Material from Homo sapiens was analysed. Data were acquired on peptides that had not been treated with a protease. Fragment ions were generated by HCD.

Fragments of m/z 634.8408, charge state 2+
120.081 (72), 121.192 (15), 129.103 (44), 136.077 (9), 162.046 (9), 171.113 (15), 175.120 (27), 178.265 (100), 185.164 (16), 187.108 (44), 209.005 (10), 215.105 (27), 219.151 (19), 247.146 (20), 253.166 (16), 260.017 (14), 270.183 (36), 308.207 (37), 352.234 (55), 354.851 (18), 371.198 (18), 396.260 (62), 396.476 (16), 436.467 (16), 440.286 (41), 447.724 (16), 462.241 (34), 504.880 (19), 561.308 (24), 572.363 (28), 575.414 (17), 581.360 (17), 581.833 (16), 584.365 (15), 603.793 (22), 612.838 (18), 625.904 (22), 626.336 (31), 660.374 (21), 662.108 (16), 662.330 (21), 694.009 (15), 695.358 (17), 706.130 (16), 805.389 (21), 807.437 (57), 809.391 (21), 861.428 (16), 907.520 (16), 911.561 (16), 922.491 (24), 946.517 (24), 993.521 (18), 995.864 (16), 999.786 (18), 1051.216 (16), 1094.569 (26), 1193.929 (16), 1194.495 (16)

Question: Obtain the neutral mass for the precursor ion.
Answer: By the relation M = (m/z − 1.00728) × 2, M is 1267.667 Da.

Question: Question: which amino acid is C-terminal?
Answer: Residue: arginine (R).

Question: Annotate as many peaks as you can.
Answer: y1 = 175.12 | y7 = 807.44 | b4 = 462.24 | b6 = 662.33 | b7 = 809.39 | b8 = 922.49 | b9 = 993.52 | b10 = 1094.57 | y8-17 = 946.52 | p-17^2 = 626.34 | immonium F = 120.08

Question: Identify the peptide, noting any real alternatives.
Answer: SAFRAEFIATR
Match probability: 0.99
Also possible: none

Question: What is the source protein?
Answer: VPS35 endosomal protein-sorting factor-like (VPS35L, Q7Z3J2), residues 433 to 443.

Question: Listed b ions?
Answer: b4, b6, b7, b8, b9 and b10.